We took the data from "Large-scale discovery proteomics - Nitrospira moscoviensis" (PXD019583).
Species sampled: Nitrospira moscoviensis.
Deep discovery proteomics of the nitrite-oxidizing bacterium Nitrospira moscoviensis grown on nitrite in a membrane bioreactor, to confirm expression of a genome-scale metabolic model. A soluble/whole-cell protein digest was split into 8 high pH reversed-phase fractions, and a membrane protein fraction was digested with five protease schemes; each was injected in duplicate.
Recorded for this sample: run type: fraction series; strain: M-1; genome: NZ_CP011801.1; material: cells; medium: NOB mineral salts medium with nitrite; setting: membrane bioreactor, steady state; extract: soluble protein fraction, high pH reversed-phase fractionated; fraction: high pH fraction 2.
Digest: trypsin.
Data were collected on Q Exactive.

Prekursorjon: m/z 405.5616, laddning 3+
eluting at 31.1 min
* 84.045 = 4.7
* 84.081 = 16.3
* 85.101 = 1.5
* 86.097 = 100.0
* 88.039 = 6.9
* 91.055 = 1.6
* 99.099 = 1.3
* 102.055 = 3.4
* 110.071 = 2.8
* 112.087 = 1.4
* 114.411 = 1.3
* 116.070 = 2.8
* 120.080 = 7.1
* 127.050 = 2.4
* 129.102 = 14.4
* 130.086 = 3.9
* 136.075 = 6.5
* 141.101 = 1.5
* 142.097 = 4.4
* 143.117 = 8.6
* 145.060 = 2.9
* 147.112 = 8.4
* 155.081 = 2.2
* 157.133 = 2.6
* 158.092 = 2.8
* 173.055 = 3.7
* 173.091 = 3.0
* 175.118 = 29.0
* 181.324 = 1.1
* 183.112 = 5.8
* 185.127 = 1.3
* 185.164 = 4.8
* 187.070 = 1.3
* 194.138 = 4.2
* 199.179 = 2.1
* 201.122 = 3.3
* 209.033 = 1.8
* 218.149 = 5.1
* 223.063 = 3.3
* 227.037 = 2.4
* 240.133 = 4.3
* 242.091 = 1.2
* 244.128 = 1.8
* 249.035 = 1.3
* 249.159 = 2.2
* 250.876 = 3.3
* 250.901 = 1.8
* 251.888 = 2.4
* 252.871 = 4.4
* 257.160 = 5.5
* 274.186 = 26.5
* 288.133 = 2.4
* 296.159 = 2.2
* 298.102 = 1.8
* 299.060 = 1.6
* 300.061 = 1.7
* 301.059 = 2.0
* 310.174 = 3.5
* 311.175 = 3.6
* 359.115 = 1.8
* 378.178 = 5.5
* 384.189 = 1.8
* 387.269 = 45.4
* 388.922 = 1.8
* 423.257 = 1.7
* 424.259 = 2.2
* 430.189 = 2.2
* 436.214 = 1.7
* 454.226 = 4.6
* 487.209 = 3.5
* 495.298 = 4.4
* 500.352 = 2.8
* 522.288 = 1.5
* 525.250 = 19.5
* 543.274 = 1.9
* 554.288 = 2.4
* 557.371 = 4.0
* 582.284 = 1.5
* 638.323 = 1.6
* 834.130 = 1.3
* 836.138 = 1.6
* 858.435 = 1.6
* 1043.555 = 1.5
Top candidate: EVKDADGLIVR (secure)
Formula: C52H91N15O18 | Calculated monoisotopic mass: 1213.6667 Da | Precursor error: -3.0 ppm | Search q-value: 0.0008 | From protein: D-3-phosphoglycerate dehydrogenase (serA, A0A0K2GHQ9) | Organism: Nitrospira moscoviensis | Measured neutral mass: 1213.663 Da
Interpreted peaks: [(86.097, "imm L/I"), (387.269, "y3+"), (175.118, "y1+"), (274.186, "y2+"), (84.081, "imm K-NH3"), (88.039, "imm D"), (257.160, "y2-NH3+"), (84.045, "imm E-H2O"), (454.226, "b4-H2O+"), (194.138, "y3++"), (557.371, "y5+"), (173.055, "DG internal"), (102.055, "a1+"), (201.122, "a2+"), (145.060, "DG-CO internal"), (500.352, "y4+"), (158.092, "y1-NH3+"), (430.189, "KDAD internal"), (543.274, "b5+"), (244.128, "KD internal"), (359.115, "DADG internal"), (112.087, "imm R-NH3"), (187.070, "DA internal")]